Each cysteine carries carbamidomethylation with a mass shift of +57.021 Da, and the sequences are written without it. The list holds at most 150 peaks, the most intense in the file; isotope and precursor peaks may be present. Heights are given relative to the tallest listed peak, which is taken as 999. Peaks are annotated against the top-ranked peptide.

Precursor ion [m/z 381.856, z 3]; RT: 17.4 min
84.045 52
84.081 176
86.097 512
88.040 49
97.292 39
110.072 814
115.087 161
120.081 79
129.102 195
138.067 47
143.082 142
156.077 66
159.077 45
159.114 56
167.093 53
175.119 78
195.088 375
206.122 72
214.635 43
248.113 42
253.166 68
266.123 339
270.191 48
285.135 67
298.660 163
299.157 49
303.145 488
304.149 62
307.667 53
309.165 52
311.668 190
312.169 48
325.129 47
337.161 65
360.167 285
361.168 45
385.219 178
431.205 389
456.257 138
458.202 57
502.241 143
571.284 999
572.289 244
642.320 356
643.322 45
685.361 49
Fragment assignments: 86.097 L/I immonium | 88.040 D immonium | 110.072 H immonium | 115.087 internal AA-CO | 120.081 F immonium | 143.082 internal AA | 167.093 internal GH-CO | 195.088 internal GH | 253.166 b2-NH3 | 266.123 internal AGH | 270.191 b2 | 285.135 y2-H2O | 303.145 y2 | 304.149 y2 iso1 | 337.161 internal AAGH | 360.167 y3 | 361.168 y3 iso1 | 385.219 b3 | 431.205 y4 | 456.257 b4 | 458.202 internal RDAD | 502.241 y5 | 571.284 b5 | 572.289 b5 iso1 | 642.320 b6 | 643.322 b6 iso1
Top candidate: LRDADAAAGHF
Assignment confidence: confident, 99%
Other contenders: n/a
PTMs: none; Molecular formula: C49H74N16O16; Monoisotopic mass: 1142.5469 Da; Intensity explained: 80%; Protein: Soluble lytic murein transglycosylase SdpA (sdpA, A0A0H3C7P1); Position in protein: 353-363; Species: Caulobacter vibrioides; Precursor neutral mass: 1142.546 Da; Cleavage: one end was not made by the enzyme

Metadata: Sample origin: Caulobacter vibrioides. Sample details: strain: NA1000 derivative; material: cells; extract: anti-FLAG co-immunoprecipitation after formaldehyde crosslinking. Proteins were cut into peptides with trypsin. Mass spectrometer: Q Exactive Plus. Fragmentation method: HCD.